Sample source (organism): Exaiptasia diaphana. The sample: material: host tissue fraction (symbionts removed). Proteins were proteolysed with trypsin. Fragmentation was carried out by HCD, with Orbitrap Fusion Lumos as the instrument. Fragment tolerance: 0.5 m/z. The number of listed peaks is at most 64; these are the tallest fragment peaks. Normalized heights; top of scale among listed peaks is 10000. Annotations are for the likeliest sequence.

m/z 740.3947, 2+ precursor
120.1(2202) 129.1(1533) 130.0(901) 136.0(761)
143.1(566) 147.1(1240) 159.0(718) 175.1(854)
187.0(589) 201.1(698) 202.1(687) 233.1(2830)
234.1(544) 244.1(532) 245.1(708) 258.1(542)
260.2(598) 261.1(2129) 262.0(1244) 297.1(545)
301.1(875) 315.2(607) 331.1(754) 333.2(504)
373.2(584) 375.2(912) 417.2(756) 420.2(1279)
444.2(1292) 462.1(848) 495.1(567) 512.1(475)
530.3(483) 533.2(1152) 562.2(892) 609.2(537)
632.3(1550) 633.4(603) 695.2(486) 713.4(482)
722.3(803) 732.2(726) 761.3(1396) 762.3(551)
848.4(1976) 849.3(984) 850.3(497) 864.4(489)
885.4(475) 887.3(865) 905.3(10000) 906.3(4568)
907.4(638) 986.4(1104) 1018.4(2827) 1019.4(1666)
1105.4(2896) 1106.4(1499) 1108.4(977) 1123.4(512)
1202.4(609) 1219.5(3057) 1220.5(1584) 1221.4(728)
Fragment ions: imm. F = 120.1; y1 = 175.1; a2 = 233.1; b2-NH3 = 244.1; b2 = 261.1; y3-H2O = 315.2; y3 = 333.2; b3 = 375.2; y4 = 420.2; b4-H2O = 444.2; b4 = 462.1; y5 = 533.2; b6 or y6 = 632.3; y7 = 761.3; y7 isotope = 762.3; y8 or b8 = 848.4; y9 = 905.3; y9 isotope = 906.3; y10 = 1018.4; y10 isotope = 1019.4; y11 = 1105.4; y11 isotope = 1106.4; y12 = 1219.5; y12 isotope = 1220.5
Assignment: IFNSLGSEVLSSAR
Match confidence: almost certain, 99%
Other candidates: n/a
Theoretical neutral mass: 1478.7729 Da | Precursor error: +1.3 ppm | Backbone bonds with an ion: 9 of 13 | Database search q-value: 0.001 | Protein match: Uncharacterized protein (A0A913XDD7) | Species: Exaiptasia diaphana | Precursor neutral mass: 1478.775 Da | Residues the ladder does not order: I1-F2, G6-S7, E8-V9, S12-A13